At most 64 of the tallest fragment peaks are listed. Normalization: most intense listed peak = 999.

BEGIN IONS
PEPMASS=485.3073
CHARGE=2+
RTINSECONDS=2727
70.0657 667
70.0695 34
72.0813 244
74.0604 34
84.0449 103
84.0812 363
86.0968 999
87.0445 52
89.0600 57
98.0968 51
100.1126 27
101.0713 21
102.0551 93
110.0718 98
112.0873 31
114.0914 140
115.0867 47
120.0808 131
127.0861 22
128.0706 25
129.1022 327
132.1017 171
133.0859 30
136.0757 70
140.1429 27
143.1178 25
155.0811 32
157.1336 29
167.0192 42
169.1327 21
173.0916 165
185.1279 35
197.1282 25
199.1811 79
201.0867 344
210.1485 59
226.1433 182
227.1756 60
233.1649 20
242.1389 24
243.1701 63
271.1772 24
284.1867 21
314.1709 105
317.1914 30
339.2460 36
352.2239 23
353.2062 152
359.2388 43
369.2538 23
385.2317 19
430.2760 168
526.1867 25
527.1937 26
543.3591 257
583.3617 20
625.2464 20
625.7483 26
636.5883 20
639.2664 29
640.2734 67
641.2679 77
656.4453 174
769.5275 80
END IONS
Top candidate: AELLLAARL, 99%
Precursor mass error: -1.9 ppm
Cleavages seen: 6 of 8
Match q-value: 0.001
Protein match: Tetraspanin-10 (TSPAN10, Q9H1Z9)
Location: 307-315
Precursor neutral mass: 968.600 Da
Residues whose order the peaks leave open: A1-E2, A7-R8
Peak labels:
imm(E-H2O): 84.0449
imm(L/I): 86.0968
imm(E): 102.0551
imm(R-NH3): 112.0873
y1-H2O+: 114.0914
y1+: 132.1017
a2+: 173.0916
b2+: 201.0867
y2-NH3+: 271.1772
b3+: 314.1709
y3+: 359.2388
y4+: 430.2760
y5+: 543.3591
y6+: 656.4453
y7+: 769.5275

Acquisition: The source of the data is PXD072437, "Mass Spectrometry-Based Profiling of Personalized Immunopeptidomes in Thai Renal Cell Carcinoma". The sample originates from Homo sapiens. Sample conditions: material: kidney tumour tissue; clinical group: renal cell carcinoma; extract: HLA class I immunopeptides (W6/32 immunoprecipitation); fraction: 7. The spectra come from peptides that were not subjected to protease digestion. Mass spectrometer: Q Exactive HF.